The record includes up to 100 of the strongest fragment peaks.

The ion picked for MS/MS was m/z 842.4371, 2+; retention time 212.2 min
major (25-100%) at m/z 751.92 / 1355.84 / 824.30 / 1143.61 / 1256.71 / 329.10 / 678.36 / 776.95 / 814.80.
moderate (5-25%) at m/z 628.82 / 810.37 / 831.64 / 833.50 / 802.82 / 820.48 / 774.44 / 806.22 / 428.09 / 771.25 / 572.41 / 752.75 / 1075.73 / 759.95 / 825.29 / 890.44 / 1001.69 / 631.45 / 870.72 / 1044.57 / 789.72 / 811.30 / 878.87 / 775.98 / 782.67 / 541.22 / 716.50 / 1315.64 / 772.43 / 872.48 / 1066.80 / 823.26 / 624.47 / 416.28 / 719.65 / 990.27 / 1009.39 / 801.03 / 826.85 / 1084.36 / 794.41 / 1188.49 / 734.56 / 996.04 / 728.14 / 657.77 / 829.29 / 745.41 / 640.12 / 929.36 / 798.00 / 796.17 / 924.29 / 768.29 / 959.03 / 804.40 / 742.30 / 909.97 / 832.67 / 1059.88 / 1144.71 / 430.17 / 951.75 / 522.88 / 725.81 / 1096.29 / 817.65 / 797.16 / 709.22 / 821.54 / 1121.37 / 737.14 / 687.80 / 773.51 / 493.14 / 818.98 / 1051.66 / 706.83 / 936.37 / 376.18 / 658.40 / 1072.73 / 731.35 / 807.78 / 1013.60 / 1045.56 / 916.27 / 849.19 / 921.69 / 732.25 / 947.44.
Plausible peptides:
* (tmt)-VLESEEQVLVM(ox)Y, probability 0.99
Modified residues: a TMT 6/10/11-plex tag on the N-terminus and oxidation on M11
Molecular formula: C72[13C]4H123N14[15N]O25S
Cleavage: one end was not made by the enzyme
Residues the ladder does not order: V1-S4, M11-Y12
What each peak is: [(329.10, "y2"), (428.09, "y3"), (541.22, "y4"), (658.40, "b4"), (768.29, "y6"), (833.50, "p-H2O²⁺"), (1009.39, "y8-NH3"), (1044.57, "b7"), (1045.56, "b7 isotope"), (1143.61, "b8"), (1144.71, "b8 isotope"), (1256.71, "b9"), (1355.84, "y11 or b10")]

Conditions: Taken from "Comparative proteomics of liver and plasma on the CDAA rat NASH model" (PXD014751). The sample is from Rattus norvegicus. Sample conditions: strain: Han Wistar (RjHan:WI); time: 12 weeks on diet; diet: CDAA and CSAA animals mixed in one TMT plex. The peptides come from proteins digested with trypsin. The spectra come from Orbitrap Fusion Lumos, and fragmentation was by CID. Low-resolution MS/MS; allow 0.5 m/z on fragment masses.